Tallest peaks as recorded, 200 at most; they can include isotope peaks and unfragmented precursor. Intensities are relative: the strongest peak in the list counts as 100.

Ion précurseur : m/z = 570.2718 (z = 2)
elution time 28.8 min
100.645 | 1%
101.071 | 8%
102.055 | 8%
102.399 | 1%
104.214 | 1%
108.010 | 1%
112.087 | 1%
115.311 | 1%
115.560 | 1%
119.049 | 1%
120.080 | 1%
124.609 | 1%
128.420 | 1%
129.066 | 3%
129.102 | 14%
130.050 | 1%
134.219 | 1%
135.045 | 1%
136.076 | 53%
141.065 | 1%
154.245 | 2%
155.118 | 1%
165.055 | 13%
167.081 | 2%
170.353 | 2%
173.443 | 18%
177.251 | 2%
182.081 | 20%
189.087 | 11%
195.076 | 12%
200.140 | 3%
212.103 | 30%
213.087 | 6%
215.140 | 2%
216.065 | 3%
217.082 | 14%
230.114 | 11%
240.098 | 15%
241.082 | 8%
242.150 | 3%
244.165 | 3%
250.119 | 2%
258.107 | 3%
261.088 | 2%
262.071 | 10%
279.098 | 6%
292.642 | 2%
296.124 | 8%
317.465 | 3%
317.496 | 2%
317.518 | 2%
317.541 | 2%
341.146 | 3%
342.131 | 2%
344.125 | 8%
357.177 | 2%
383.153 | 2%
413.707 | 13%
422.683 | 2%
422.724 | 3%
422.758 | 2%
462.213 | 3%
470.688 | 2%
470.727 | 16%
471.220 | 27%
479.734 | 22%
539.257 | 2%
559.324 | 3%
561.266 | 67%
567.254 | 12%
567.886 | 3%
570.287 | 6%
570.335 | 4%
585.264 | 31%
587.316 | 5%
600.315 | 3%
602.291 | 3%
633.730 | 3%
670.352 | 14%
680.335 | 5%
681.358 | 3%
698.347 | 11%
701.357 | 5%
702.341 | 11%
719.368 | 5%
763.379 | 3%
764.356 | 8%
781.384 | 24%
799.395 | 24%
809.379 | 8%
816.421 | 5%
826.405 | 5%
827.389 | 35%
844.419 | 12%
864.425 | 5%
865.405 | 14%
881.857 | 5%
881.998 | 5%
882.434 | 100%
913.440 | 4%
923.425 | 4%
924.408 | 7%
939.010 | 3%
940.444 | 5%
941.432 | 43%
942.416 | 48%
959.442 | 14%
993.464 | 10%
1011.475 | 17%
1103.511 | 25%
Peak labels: 182.081 -> y1 +Y | 296.124 -> y2 +N | 781.384 -> y6 | 882.434 -> y7 +T | 1011.475 -> y8 +E | 258.107 -> b2 +QE | 602.291 -> b5 +TSR | 844.419 -> b7 +LE | 479.734 -> b8²⁺ +N | 279.098 -> y2-NH3 | 763.379 -> y6-H2O | 764.356 -> y6-NH3 | 864.425 -> y7-H2O | 865.405 -> y7-NH3 | 993.464 -> y8-H2O | 240.098 -> b2-H2O | 241.082 -> b2-NH3 | 341.146 -> b3-H2O | 342.131 -> b3-NH3 | 585.264 -> b5-NH3 | 292.642 -> b5-H2O²⁺ | 698.347 -> b6-NH3 | 826.405 -> b7-H2O | 827.389 -> b7-NH3 | 413.707 -> b7-H2O²⁺ | 940.444 -> b8-H2O | 941.432 -> b8-NH3 | 470.727 -> b8-H2O²⁺ | 471.220 -> b8-NH3²⁺ | 101.071 -> a1 | 230.114 -> a2 | 816.421 -> a7 | 561.266 -> precursor-H2O²⁺ | 189.087 -> internal TS | 357.177 -> internal LEN | 102.055 -> Imm-E | 112.087 -> Imm-R-NH3 | 136.076 -> Imm-Y
Best candidate: QETSRLENY
ID confidence: near certain
PTMs: none; Elemental formula: C47H74N14O19; Error: +3.1 ppm; Share of listed intensity explained: 60%; Bond coverage: 6 of 8; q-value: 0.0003; Protein match: Retinoic acid-induced protein 1 (RAI1, Q7Z5J4); Residues: 22-30; Precursor neutral mass: 1138.529 Da; Residues the ladder does not order: S4-R5, L6-E7

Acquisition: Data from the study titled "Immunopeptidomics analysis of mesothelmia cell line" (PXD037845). Sample source (organism): Homo sapiens. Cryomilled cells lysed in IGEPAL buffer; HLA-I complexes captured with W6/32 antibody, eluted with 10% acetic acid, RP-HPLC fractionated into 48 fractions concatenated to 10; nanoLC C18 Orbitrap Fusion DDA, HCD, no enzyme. Note that the peptides were measured with no protease digestion. Instrument for these spectra: Orbitrap Fusion.